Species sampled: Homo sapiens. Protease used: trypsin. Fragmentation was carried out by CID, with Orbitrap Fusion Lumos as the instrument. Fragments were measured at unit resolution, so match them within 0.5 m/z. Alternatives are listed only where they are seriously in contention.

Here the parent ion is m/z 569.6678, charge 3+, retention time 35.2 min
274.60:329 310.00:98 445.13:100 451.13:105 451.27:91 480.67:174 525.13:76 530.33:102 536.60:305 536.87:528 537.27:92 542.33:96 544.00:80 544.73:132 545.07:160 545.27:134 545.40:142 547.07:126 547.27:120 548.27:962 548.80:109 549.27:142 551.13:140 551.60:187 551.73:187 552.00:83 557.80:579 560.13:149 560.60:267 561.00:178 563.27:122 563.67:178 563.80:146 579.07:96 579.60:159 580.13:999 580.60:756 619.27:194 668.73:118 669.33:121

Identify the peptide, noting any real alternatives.
[TMTpro]-K[Glutaryl]LNDAQAPK[TMTpro] - 0.90

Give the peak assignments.
451.13 y1
548.27 y2
619.27 y3
547.27 b1
445.13 b4^2
480.67 b5^2
544.73 b6^2
580.13 b7^2
274.60 y2^2 or b1^2
563.67 parent-18^3

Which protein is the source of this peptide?
Immunoglobulin G-binding protein A (spa, P38507, Staphylococcus aureus), residues 261 to 269.

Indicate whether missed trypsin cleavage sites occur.
Count: 0.

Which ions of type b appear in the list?
b1, b4, b5, b6 and b7.

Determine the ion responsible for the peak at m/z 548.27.
m/z 548.27: y2, the last 2 residues (PK), charge 1+.